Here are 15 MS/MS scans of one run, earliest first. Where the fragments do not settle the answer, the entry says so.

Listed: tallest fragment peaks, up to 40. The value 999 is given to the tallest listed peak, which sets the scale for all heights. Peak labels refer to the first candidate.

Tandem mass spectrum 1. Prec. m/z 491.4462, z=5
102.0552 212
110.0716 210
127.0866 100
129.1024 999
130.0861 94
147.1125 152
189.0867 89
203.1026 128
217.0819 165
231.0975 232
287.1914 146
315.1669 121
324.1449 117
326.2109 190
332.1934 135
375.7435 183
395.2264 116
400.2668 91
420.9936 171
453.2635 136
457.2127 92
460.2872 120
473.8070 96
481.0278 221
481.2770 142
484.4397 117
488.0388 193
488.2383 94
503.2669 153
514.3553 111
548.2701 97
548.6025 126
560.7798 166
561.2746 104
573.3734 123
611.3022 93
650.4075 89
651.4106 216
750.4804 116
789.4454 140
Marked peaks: 147.1125 = y1 +K, 332.1934 = y3 +QG, 460.2872 = y4 +K, 573.3734 = y5 +L, 287.1914 = y5++, 789.4454 = y7 +SE, 395.2264 = y7++, 503.2669 = y9++ +SE, 560.7798 = y10++ +D, 611.3022 = y11++ +T, 315.1669 = b3 +KGE, 129.1024 = y1-H2O, 130.0861 = y1-NH3, 488.0388 = p-NH3^5, 102.0552 = Imm-E, 488.2383 = p-NH3^5 isotope
Potential peptides:
#1 KGEDKTTQKDTTDSESELKQGK 90%
Species: Homo sapiens

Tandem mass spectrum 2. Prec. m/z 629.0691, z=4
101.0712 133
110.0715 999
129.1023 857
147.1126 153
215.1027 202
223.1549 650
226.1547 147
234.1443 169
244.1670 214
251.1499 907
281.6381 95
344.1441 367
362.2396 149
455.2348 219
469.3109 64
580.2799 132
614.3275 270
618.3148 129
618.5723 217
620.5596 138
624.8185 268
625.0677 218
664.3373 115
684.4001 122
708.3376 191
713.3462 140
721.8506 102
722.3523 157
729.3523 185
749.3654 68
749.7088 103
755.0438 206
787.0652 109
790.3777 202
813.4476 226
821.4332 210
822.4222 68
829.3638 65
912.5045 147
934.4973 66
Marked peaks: 147.1126 = y1 +K, 234.1443 = y2 +S, 362.2396 = y3 +K, 614.3275 = y5 +HD, 729.3523 = y6 +D, 664.3373 = y11++, 721.8506 = y12++ +N(+0.98), 790.3777 = y13++ +H, 755.0438 = y20+++, 251.1499 = b2 +HL, 580.2799 = b6, 708.3376 = b7 +Q, 821.4332 = b8 +L, 129.1023 = y1-H2O, 281.6381 = b6-H2O++, 223.1549 = a2, 624.8185 = p-NH3++++, 101.0712 = Imm-Q, 110.0715 = Imm-H, 625.0677 = p-NH3++++ isotope, 722.3523 = y12++ isotope
Potential peptides:
#1 HLGGSQQLLHN(+0.98)KQEGRDHDKSK 95%
Species: Homo sapiens

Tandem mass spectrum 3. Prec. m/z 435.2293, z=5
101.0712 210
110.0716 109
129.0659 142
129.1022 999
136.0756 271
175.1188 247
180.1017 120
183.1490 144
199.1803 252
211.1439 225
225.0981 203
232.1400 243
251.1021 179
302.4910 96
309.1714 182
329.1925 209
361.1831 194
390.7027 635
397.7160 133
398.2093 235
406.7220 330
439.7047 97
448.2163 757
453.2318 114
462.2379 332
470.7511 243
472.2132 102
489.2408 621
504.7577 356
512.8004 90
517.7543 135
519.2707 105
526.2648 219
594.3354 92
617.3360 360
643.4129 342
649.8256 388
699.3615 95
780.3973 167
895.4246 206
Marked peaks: 175.1188 = y1 +R, 232.1400 = y2 +G, 361.1831 = y3 +E, 489.2408 = y4 +Q, 617.3360 = y5 +K, 309.1714 = y5++, 780.3973 = y6 +Y, 390.7027 = y6++, 895.4246 = y7 +N(+0.98), 448.2163 = y7++, 504.7577 = y8++ +L, 594.3354 = b5, 398.2093 = b8++ +GGS, 462.2379 = b9++ +Q, 526.2648 = b10++ +Q, 519.2707 = b14+++, 472.2132 = y4-NH3, 439.7047 = y7-NH3++, 453.2318 = b9-H2O++, 517.7543 = b10-NH3++, 101.0712 = Imm-Q, 110.0716 = Imm-H, 136.0756 = Imm-Y
Potential peptides:
#1 SKQHLGGSQQLLN(+0.98)YKQEGR 99%
Species: Homo sapiens

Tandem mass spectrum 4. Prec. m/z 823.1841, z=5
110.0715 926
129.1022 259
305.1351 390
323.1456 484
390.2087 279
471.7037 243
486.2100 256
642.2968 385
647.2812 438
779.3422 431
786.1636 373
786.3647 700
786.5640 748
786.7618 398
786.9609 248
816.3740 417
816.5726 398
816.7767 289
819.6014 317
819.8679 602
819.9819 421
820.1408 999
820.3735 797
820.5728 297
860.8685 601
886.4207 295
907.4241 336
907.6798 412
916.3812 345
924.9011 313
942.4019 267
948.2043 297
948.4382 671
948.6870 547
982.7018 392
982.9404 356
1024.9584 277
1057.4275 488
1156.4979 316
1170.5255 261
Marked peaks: 390.2087 = y3 +QSR, 642.2968 = y5 +HD, 942.4019 = y8 +AND, 471.7037 = y8++, 1057.4275 = y9 +D, 1156.4979 = y10 +V, 647.2812 = y11++ +H, 779.3422 = y13++ +TY, 860.8685 = y14++ +Y, 924.9011 = y15++ +Q, 1024.9584 = y17++ +SI, 1170.5255 = y20++ +GSF, 786.1636 = y34^5, 323.1456 = b3 +GQH, 486.2100 = b4 +Y, 886.4207 = b8, 916.3812 = y15-NH3++, 305.1351 = b3-H2O, 110.0715 = Imm-H, 786.3647 = y34^5 isotope, 786.5640 = y34^5 2nd isotope, 786.7618 = y34^5 3rd isotope
Potential peptides:
#1 GQHYSGQKGKQQTESKGSFSIQYTYHVDANDHDQSR 90%
Species: Homo sapiens

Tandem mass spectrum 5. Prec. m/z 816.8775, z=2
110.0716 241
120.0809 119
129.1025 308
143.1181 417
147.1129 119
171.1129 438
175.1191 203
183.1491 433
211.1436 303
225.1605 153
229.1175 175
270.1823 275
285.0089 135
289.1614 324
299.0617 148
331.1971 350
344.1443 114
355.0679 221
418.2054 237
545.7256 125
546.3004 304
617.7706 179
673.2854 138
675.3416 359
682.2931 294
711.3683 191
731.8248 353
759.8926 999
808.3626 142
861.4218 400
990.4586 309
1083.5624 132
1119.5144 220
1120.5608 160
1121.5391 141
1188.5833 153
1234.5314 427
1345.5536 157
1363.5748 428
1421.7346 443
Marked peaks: 175.1191 = y1 +R, 289.1614 = y2 +N, 418.2054 = y3 +E, 546.3004 = y4 +K, 675.3416 = y5 +E, 861.4218 = y6 +W, 990.4586 = y7 +E, 1119.5144 = y8 +E, 1234.5314 = y9 +D, 617.7706 = y9++, 1363.5748 = y10 +E, 682.2931 = y10++, 731.8248 = y11++ +V, 171.1129 = b2 +GL, 270.1823 = b3 +V, 1345.5536 = y10-H2O, 673.2854 = y10-H2O++, 143.1181 = a2, 808.3626 = p-NH3++, 229.1175 = int(VE), 344.1443 = int(VED)
Potential peptides:
#1 GLVEDEEWEKENR 99%
Species: Homo sapiens

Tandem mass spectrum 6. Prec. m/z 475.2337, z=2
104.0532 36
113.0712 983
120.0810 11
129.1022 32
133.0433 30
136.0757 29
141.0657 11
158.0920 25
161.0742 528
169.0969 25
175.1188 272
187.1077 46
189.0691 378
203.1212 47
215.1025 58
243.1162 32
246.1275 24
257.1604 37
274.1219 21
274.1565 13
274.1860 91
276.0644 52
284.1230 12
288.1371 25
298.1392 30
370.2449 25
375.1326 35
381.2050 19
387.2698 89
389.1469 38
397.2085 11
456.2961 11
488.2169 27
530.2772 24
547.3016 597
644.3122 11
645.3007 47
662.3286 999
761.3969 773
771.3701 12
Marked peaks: 175.1188 = y1 +R, 274.1860 = y2 +V, 387.2698 = y3 +L, 547.3016 = y4 +C(+57.02), 274.1565 = y4++, 662.3286 = y5 +D, 761.3969 = y6 +V, 381.2050 = y6++, 189.0691 = b2 +GM, 288.1371 = b3 +V, 158.0920 = y1-NH3, 257.1604 = y2-NH3, 370.2449 = y3-NH3, 530.2772 = y4-NH3, 644.3122 = y5-H2O, 645.3007 = y5-NH3, 161.0742 = a2, 187.1077 = int(VD-CO), 215.1025 = int(VD), 246.1275 = int(C(+57.02)L-CO), 274.1219 = int(C(+57.02)L), 276.0644 = int(DC(+57.02)), 375.1326 = int(VDC(+57.02)), 389.1469 = int(DC(+57.02)L), 488.2169 = int(VDC(+57.02)L), 104.0532 = Imm-M, 133.0433 = Imm-C(cam)
Potential peptides:
#1 GMVDC(+57.02)LVR 99%
Species: Homo sapiens

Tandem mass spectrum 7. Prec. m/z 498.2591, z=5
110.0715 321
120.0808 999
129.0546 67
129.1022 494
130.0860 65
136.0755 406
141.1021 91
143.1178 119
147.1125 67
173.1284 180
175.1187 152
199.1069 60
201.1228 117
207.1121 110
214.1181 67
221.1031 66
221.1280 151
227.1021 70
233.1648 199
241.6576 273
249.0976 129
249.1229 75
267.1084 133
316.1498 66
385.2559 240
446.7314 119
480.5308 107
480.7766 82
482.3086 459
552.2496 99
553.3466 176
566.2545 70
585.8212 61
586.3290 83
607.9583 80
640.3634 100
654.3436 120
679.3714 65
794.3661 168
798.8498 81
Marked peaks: 175.1187 = y1 +R, 385.2559 = y3 +PL, 482.3086 = y4 +P, 241.6576 = y4++, 553.3466 = y5 +A, 654.3436 = y17+++, 798.8498 = b13++, 233.1648 = a2, 199.1069 = int(PE-CO), 227.1021 = int(PE), 249.0976 = int(EH-H2O), 267.1084 = int(EH), 110.0715 = Imm-H, 120.0808 = Imm-F, 136.0755 = Imm-Y
Potential peptides:
#1 FLEHPEDYVAHEEPLKAPPLR 90%
Species: Homo sapiens

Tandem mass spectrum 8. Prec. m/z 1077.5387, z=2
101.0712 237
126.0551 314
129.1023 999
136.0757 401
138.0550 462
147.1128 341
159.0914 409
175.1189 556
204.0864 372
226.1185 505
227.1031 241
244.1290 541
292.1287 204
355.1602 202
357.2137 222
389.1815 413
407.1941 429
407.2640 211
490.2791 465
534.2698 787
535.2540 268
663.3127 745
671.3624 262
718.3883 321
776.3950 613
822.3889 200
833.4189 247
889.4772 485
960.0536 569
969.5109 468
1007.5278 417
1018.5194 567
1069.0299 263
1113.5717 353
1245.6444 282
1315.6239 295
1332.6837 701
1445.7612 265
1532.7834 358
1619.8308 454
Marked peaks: 147.1128 = y1 +K, 534.2698 = y4 +C(+57.02)QV, 663.3127 = y5 +E, 776.3950 = y6 +L, 889.4772 = y7 +L, 1018.5194 = y8 +E, 1245.6444 = y10 +NI, 1332.6837 = y11 +S, 1445.7612 = y12 +L, 1532.7834 = y13 +S, 1619.8308 = y14 +S, 244.1290 = b2 +DK, 407.1941 = b3 +Y, 535.2540 = b4 +Q, 822.3889 = b7 +SSL, 129.1023 = y1-H2O, 357.2137 = y3-NH3, 226.1185 = b2-H2O, 227.1031 = b2-NH3, 389.1815 = b3-H2O, 1069.0299 = p-NH3++, 292.1287 = int(YQ), 101.0712 = Imm-Q, 136.0757 = Imm-Y
Potential peptides:
#1 DKYQSSLSNIELLEC(+57.02)QVK 99%
Species: Homo sapiens

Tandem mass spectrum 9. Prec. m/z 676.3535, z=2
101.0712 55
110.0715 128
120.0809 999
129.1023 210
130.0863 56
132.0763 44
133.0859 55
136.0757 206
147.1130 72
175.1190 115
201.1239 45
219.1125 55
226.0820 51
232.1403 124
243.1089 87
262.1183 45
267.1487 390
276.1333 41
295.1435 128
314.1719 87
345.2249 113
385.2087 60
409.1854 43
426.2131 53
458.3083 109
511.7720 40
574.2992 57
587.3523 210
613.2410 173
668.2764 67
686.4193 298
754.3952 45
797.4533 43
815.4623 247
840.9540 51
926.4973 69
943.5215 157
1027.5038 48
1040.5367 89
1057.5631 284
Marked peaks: 175.1190 = y1 +R, 232.1403 = y2 +G, 345.2249 = y3 +L, 458.3083 = y4 +I, 587.3523 = y5 +E, 686.4193 = y6 +V, 815.4623 = y7 +Q(+0.98), 943.5215 = y8 +Q, 1057.5631 = y9 +N, 295.1435 = b2 +FF, 409.1854 = b3 +N, 797.4533 = y7-H2O, 926.4973 = y8-NH3, 1040.5367 = y9-NH3, 267.1487 = a2, 243.1089 = int(NQ), 262.1183 = int(FN), 101.0712 = Imm-Q, 120.0809 = Imm-F
Potential peptides:
#1 FFNQQ(+0.98)VEILGR 99%
Species: Homo sapiens

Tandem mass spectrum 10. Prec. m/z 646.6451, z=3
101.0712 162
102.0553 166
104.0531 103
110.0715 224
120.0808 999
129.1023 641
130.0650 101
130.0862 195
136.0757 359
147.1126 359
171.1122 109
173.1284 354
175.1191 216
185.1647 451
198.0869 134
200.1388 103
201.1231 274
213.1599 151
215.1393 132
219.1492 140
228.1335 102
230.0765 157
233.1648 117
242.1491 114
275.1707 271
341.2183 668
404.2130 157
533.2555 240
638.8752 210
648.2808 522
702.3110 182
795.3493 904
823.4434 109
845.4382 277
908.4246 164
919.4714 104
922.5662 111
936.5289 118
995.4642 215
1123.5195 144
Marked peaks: 147.1126 = y1 +K, 275.1707 = y3 +GA, 404.2130 = y4 +E, 533.2555 = y5 +E, 648.2808 = y6 +D, 795.3493 = y7 +F, 995.4642 = y9 +SL, 1123.5195 = y11 +GA, 213.1599 = b2 +VL, 702.3110 = b6, 129.1023 = y1-H2O, 130.0862 = y1-NH3, 200.1388 = y2-H2O, 201.1231 = y2-NH3, 185.1647 = a2, 171.1122 = int(IG), 230.0765 = int(N(+0.98)N), 242.1491 = int(IGA), 102.0553 = Imm-E, 104.0531 = Imm-M, 120.0808 = Imm-F
Potential peptides:
#1 VLN(+0.98)NMEIGASLFDEEGAK 50%
#2 VLNN(+0.98)MEIGASLFDEEGAK 50%
Species: Homo sapiens

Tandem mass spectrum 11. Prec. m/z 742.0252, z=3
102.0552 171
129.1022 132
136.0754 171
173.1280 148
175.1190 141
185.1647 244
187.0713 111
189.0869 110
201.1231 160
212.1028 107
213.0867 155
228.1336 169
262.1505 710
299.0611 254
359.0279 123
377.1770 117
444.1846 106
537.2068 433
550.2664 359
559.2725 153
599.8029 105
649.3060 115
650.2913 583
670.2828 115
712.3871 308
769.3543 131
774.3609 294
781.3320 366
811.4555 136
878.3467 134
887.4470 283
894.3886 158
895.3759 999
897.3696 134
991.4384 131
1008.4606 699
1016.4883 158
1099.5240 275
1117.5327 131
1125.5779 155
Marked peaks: 175.1190 = y1 +R, 262.1505 = y2 +S, 377.1770 = y3 +N(+0.98), 537.2068 = y4 +C(+57.02), 650.2913 = y5 +L, 781.3320 = y6 +M, 895.3759 = y7 +N, 1008.4606 = y8 +I, 189.0869 = b2 +TS, 774.3609 = b7, 887.4470 = b8 +I, 1016.4883 = b9 +E, 1117.5327 = b10 +T, 559.2725 = b10++, 878.3467 = y7-NH3, 991.4384 = y8-NH3, 1099.5240 = b10-H2O, 550.2664 = b10-H2O++, 599.8029 = b11-H2O++, 173.1280 = int(TV-CO), 201.1231 = int(TV), 228.1336 = int(IN), 102.0552 = Imm-E
Potential peptides:
#1 TSNKIDDIETVINMLC(+57.02)N(+0.98)SR 99%
Species: Homo sapiens

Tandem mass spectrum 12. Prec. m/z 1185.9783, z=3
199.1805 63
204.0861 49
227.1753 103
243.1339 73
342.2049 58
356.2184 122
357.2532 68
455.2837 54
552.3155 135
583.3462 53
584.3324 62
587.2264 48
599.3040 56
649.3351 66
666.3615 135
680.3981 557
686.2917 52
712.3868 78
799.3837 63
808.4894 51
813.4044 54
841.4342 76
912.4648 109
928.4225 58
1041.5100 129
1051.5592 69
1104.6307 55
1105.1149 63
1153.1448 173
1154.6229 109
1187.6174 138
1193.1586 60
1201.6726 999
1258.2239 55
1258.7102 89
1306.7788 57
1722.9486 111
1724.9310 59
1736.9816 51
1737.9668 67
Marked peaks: 357.2532 = y3 +PIK, 583.3462 = y5 +PE, 680.3981 = y6 +P, 808.4894 = y7 +K, 1306.7788 = y13, 1736.9816 = y16 +PFW, 1104.6307 = y20++, 1153.1448 = y21++ +P, 1201.6726 = y22++ +P, 1258.2239 = y23++ +I, 227.1753 = b2 +IL, 356.2184 = b3 +E, 455.2837 = b4 +V, 584.3324 = b5 +E, 712.3868 = b7 +GA, 841.4342 = b8 +E, 912.4648 = b9 +A, 1041.5100 = b10 +E, 1193.1586 = y22-NH3++, 199.1805 = a2, 243.1339 = int(LE), 342.2049 = int(LEV), 552.3155 = int(PPPFI), 666.3615 = int(PPPFIN)
Potential peptides:
#1 ILEVEGAEAEIPPPFINPFWGGSALLKPPEPIK 99%
Species: Homo sapiens

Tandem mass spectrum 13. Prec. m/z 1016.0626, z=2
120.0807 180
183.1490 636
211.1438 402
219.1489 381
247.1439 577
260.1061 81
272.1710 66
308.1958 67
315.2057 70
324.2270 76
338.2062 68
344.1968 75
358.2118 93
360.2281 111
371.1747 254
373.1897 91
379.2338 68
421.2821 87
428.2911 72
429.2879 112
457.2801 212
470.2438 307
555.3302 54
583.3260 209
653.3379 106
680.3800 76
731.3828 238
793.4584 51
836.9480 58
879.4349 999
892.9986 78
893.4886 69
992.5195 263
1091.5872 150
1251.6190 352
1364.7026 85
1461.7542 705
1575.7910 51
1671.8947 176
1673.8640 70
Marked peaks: 272.1710 = y2 +PR, 653.3379 = y5 +YAF, 879.4349 = y7 +PE, 992.5195 = y8 +I, 1091.5872 = y9 +V, 1251.6190 = y10 +C(+57.02), 1364.7026 = y11 +I, 1461.7542 = y12 +P, 731.3828 = y12++, 1671.8947 = y14 +PL, 892.9986 = y15++ +L, 247.1439 = b2 +FV, 360.2281 = b3 +L, 457.2801 = b4 +P, 219.1489 = a2, 429.2879 = a4, 183.1490 = int(LP-CO), 211.1438 = int(LP), 260.1061 = int(C(+57.02)V), 308.1958 = int(PLP), 324.2270 = int(LPL), 371.1747 = int(PIC(+57.02)), 373.1897 = int(IC(+57.02)V), 421.2821 = int(LPLP), 470.2438 = int(PIC(+57.02)V), 583.3260 = int(PIC(+57.02)VI), 680.3800 = int(PLPIC(+57.02)V), 120.0807 = Imm-F
Potential peptides:
#1 FVLPLPIC(+57.02)VIPEYAFPR 99%
Species: Homo sapiens

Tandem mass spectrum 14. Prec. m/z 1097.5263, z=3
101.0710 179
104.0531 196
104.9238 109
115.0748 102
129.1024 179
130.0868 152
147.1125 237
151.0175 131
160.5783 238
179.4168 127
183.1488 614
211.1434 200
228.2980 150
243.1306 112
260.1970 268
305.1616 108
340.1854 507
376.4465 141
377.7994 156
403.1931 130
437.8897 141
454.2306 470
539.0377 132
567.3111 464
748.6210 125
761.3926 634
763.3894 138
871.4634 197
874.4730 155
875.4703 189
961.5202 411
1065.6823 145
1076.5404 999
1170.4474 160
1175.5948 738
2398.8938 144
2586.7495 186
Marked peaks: 147.1125 = y1 +K, 260.1970 = y2 +L, 761.3926 = y6, 874.4730 = y7 +I, 961.5202 = y8 +S, 1076.5404 = y9 +D, 1175.5948 = y10 +V, 871.4634 = y15++, 403.1931 = b4, 129.1024 = y1-H2O, 130.0868 = y1-NH3, 183.1488 = int(PI-CO), 211.1434 = int(PI), 340.1854 = int(LEP), 454.2306 = int(PIEN), 567.3111 = int(PIENL), 101.0710 = Imm-Q, 104.0531 = Imm-M
Potential peptides:
#1 LSMAEDNAESMQLEPIENLVDSIC(+57.02)NNILK 90%
Species: Homo sapiens

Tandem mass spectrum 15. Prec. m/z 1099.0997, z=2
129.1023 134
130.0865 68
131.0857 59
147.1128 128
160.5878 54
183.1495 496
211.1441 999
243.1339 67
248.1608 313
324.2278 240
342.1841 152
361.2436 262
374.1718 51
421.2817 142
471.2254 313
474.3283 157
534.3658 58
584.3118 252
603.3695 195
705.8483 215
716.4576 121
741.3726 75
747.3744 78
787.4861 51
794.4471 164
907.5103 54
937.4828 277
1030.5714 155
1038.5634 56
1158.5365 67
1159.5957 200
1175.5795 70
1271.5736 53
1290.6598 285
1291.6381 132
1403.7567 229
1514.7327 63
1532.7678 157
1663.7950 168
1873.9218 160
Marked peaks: 147.1128 = y1 +K, 248.1608 = y2 +T, 361.2436 = y3 +L, 474.3283 = y4 +I, 603.3695 = y5 +E, 716.4576 = y6 +L, 787.4861 = y7 +A, 1030.5714 = y9 +NE, 1290.6598 = y11 +ME, 1403.7567 = y12 +L, 1532.7678 = y13 +E, 937.4828 = y16++ +PLM, 211.1441 = b2 +LP, 324.2278 = b3 +L, 421.2817 = b4 +P, 534.3658 = b5 +L, 794.4471 = b7 +ME, 1038.5634 = b9 +LM, 129.1023 = y1-H2O, 130.0865 = y1-NH3, 183.1495 = a2, 243.1339 = int(EL), 342.1841 = int(PLM), 374.1718 = int(LME), 471.2254 = int(PLME), 584.3118 = int(PLMEL)
Potential peptides:
#1 LPLPLMELMENEALEILTK 99%
Species: Homo sapiens

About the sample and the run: Source species: Homo sapiens. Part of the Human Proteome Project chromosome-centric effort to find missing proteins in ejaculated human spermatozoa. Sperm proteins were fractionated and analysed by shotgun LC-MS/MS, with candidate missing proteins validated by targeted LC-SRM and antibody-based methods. Sample conditions: material: ejaculated spermatozoa. Protein cleavage by trypsin. How were the ions fragmented? By HCD.